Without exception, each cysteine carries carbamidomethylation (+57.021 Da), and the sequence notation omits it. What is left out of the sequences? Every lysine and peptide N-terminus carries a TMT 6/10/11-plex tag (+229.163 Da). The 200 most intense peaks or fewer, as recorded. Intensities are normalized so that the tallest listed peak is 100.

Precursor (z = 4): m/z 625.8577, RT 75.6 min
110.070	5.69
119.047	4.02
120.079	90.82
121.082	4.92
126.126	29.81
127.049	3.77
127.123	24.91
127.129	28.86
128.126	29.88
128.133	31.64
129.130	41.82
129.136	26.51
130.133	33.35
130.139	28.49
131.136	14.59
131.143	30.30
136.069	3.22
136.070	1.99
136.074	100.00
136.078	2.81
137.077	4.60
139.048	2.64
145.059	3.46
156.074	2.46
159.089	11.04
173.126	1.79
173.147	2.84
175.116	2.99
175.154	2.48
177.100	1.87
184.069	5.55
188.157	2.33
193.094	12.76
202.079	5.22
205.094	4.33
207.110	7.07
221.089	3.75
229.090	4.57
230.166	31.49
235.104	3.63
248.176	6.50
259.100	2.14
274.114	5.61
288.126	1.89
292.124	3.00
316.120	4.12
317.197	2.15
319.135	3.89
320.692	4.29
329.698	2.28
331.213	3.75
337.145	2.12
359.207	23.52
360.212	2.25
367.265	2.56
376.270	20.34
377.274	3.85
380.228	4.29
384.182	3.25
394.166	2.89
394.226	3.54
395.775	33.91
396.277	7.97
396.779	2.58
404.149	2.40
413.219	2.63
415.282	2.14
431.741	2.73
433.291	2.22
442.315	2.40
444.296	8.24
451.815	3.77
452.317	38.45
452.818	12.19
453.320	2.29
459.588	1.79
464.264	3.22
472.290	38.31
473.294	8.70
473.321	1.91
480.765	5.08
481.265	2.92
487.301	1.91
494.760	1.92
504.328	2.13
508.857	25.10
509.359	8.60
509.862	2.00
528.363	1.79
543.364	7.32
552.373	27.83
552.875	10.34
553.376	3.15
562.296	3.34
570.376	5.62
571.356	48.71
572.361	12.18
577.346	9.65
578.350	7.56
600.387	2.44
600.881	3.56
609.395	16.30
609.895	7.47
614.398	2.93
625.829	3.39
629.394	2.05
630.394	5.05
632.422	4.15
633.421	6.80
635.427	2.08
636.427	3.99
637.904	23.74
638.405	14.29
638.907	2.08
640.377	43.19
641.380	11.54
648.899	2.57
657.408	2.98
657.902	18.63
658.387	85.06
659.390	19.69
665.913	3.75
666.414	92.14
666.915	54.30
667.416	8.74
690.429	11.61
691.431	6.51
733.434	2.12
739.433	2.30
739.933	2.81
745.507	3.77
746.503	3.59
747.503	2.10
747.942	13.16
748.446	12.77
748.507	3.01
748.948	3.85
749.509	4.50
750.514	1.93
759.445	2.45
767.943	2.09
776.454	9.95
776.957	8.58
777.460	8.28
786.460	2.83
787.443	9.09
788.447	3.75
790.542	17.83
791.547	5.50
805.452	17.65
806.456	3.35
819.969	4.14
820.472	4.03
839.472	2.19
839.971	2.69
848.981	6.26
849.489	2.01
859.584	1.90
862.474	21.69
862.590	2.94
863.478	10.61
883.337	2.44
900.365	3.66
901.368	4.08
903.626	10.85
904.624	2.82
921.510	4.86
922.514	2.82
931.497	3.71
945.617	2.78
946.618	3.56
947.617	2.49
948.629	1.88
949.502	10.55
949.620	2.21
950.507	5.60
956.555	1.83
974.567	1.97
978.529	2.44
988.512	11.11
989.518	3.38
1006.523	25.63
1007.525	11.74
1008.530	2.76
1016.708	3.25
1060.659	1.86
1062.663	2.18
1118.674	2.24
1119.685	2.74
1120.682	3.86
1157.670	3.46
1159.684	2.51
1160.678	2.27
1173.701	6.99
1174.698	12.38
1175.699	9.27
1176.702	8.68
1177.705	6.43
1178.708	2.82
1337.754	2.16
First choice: EIVSFGSGYGGNSLLGKK
P(correct): 99%
Competing matches: none close
PTMs: only the fixed ones | Formula: C105[13C]12H189N24[15N]3O32 | Precursor mass error: -11.5 ppm | Intensity explained: 83% | Bonds covered: 17 of 17 | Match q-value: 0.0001 | Source protein: Phosphoenolpyruvate carboxykinase [GTP], mitochondrial (Pck2, Q8BH04) | Protein positions: 245-262
What each peak is: 136.074 = Imm-Y, 666.414 = y9++, 120.079 = Imm-F, 658.387 = b4, 666.915 = y9++ isotope, 571.356 = b3, 640.377 = b4-H2O, 129.130 = reporter ion, 452.317 = y4++, 472.290 = b2, 395.775 = y3++, 130.133 = reporter ion, 128.133 = reporter ion, 230.166 = whole tag, 131.143 = reporter ion, 128.126 = reporter ion, 126.126 = reporter ion, 127.129 = reporter ion, 130.139 = reporter ion, 552.373 = y6++, 129.136 = reporter ion, 1006.523 = b8, 508.857 = y5++, 127.123 = reporter ion, 637.904 = y8++, 359.207 = b1, 862.474 = b6, 376.270 = y1, 659.390 = b4 isotope, 657.902 = y9-NH3++, 790.542 = y3, 805.452 = b5, 609.395 = y7++, 131.136 = reporter ion, 638.405 = y8++ isotope, 747.942 = y10++, 748.446 = y10++ isotope, 193.094 = int GY-CO, 452.818 = y4++ isotope, 572.361 = b3 isotope, 1007.525 = b8 isotope, 641.380 = b4-H2O isotope, 988.512 = b8-H2O, 903.626 = y4, 863.478 = b6 isotope, 949.502 = b7, 552.875 = y6++ isotope, 776.454 = y11++, 787.443 = b5-H2O, 667.416 = y9++ 2nd isotope, 473.294 = b2 isotope, 509.359 = y5++ isotope, 776.957 = y11++ isotope, 777.460 = a5, 444.296 = a2, 396.277 = y3++ isotope, 609.895 = y7++ isotope, 543.364 = a3, 207.110 = int SF-CO, 274.114 = int SFG-H2O, 950.507 = b7 isotope, 184.069 = int NS-H2O, 791.547 = y3 isotope, 202.079 = int NS, 630.394 = a4, 121.082 = Imm-F isotope, 921.510 = a7, 137.077 = Imm-Y isotope, 229.090 = int GGN, 205.094 = int FG, 819.969 = y12++, 316.120 = int GGNS, 820.472 = y12++ isotope, 377.274 = y1 isotope, 748.948 = y10++ 2nd isotope, 127.049 = int GS-H2O, 221.089 = int GY, 331.213 = a1, 788.447 = b5-H2O isotope, 931.497 = b7-H2O, 235.104 = int SF, 600.881 = y7-NH3++, 145.059 = int GS, 989.518 = b8-H2O isotope, 806.456 = b5 isotope, 1016.708 = y5, 553.376 = y6++ 2nd isotope, 292.124 = int SFG, 657.408 = y9-H2O++, 922.514 = a7 isotope, 904.624 = y4 isotope, 739.933 = y10-NH3++ isotope, 1008.530 = b8 2nd isotope, 839.971 = y13-NH3++, 396.779 = y3++ 2nd isotope, 367.265 = y2++, 978.529 = a8, 600.387 = y7-H2O++, 739.433 = y10-NH3++, 453.320 = y4++ 2nd isotope, 360.212 = b1 isotope, 839.472 = y13-H2O++, 259.100 = int GNS, 415.282 = int GK, 767.943 = y11-NH3++, 638.907 = y8++ 2nd isotope, 629.394 = y8-NH3++, 509.862 = y5++ 2nd isotope, 177.100 = int FG-CO, 528.363 = int LGK

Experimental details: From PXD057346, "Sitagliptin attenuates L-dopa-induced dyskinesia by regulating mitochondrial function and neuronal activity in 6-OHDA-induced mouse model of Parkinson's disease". Sample from Mus musculus. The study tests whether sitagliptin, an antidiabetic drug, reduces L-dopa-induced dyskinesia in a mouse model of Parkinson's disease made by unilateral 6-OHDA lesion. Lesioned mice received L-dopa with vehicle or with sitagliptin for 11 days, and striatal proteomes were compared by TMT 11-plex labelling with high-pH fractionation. The peptides result from digestion with trypsin. The measurements used Orbitrap Exploris 240 as the mass spectrometer and HCD for fragmentation.